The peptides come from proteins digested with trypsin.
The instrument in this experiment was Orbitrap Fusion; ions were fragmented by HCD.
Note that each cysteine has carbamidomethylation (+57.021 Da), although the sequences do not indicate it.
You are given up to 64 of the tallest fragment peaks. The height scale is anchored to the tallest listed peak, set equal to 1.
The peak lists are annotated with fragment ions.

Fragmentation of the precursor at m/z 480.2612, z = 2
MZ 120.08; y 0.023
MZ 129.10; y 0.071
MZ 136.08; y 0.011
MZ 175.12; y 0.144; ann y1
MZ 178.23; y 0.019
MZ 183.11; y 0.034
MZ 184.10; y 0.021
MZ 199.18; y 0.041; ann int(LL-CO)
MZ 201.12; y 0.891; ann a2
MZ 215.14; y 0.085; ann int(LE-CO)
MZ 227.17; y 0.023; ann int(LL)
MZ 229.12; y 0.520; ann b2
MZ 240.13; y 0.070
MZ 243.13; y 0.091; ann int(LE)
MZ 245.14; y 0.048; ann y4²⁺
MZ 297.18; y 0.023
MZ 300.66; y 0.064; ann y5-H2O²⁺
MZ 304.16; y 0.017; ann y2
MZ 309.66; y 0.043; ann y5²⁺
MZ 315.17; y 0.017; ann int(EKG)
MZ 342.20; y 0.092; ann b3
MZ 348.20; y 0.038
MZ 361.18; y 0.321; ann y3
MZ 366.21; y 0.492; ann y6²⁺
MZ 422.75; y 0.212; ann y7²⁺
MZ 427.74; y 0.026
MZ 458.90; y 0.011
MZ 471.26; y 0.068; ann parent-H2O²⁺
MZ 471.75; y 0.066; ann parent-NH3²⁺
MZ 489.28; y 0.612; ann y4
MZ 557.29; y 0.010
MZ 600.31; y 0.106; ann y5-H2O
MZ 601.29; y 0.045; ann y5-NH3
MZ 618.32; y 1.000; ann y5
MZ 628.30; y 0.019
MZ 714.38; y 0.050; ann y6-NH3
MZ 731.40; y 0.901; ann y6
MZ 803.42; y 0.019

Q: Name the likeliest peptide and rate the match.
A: DLLEKGER
ID confidence: secure
Other possibilities: n/a